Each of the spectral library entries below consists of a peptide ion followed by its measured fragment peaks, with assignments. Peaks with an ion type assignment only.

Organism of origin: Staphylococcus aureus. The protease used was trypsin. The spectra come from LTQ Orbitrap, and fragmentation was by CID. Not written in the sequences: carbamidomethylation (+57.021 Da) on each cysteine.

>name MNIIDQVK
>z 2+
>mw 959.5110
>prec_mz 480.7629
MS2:
(147.113 12) <y1+>
(229.064 68) <b2-NH3+>
(246.091 597) <b2+>
(246.181 32) <y2+>
(331.181 25) <a3+>
(358.221 35) <y6++>
(359.176 412) <b3+>
(374.240 92) <y3+>
(455.233 63) <b4-NH3+>
(471.757 67) <precursor-H2O++>
(489.267 391) <y4+>
(570.258 23) <b5-NH3+>
(587.286 54) <b5+>
(602.352 999) <y5+>
(715.436 827) <y6+>
(797.388 48) <b7-NH3+>
(812.451 17) <y7-NH3+>
(814.413 48) <b7+>
(829.478 253) <y7+>
P(correct): 99%